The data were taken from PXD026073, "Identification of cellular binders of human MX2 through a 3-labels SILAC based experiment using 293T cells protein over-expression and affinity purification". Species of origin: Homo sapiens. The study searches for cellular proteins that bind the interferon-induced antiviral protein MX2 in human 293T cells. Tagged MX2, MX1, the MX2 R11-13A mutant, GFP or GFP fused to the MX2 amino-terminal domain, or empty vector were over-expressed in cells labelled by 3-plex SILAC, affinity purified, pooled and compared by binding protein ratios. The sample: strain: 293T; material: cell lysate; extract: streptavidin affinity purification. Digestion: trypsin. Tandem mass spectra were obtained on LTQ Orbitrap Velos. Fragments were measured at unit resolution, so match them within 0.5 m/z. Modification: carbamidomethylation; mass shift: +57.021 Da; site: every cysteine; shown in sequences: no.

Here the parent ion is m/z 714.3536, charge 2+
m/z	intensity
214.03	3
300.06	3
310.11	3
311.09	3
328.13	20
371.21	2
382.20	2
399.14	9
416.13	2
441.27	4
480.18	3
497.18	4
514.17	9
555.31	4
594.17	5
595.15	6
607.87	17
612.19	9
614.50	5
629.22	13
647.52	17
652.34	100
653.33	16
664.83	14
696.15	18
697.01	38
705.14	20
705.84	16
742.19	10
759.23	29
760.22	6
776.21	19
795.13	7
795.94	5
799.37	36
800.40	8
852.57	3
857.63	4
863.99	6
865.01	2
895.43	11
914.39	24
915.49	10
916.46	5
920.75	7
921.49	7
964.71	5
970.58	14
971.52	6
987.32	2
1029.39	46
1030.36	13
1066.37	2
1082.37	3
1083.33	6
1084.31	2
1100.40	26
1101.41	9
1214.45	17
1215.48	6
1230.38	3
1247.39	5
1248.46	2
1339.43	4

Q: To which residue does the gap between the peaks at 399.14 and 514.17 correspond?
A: The difference is 115.03, which corresponds to aspartate (D), residue mass 115.03.

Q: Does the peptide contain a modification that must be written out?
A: Yes, the peptide has a heavy SILAC label on R12.

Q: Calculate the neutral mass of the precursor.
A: 1426.693 Da, from (m/z − 1.00728) × 2.

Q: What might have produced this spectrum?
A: VNNADDFPNLFR(+6) (0.99)

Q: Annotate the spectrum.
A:
m/z 652.34: y5
m/z 1029.39: y8
m/z 799.37: y6
m/z 759.23: b7-17
m/z 1100.40: b10 or y9
m/z 914.39: y7
m/z 705.14: precursor-18^2+
m/z 328.13: y2 or b3
m/z 776.21: b7
m/z 607.87: y10^2+
m/z 1214.45: y10
m/z 653.33: y5 iso1
m/z 664.83: y11^2+
m/z 629.22: b6
m/z 1030.36: y8 iso1
m/z 915.49: y7 iso1
m/z 399.14: b4
m/z 612.19: b6-17
m/z 514.17: b5
m/z 800.40: y6 iso1
m/z 760.22: b7-17 iso1
m/z 1215.48: y10 iso1
m/z 1247.39: b11
m/z 441.27: y3
m/z 555.31: y4
m/z 497.18: b5-17
m/z 214.03: b2
m/z 1230.38: b11-17
m/z 300.06: a3
m/z 1248.46: b11 iso1
m/z 382.20: b4-17
m/z 987.32: b9
m/z 371.21: a4

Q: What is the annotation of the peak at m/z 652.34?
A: It is y5 at m/z 652.34: the last 5 residues (PNLFR), charge 1+.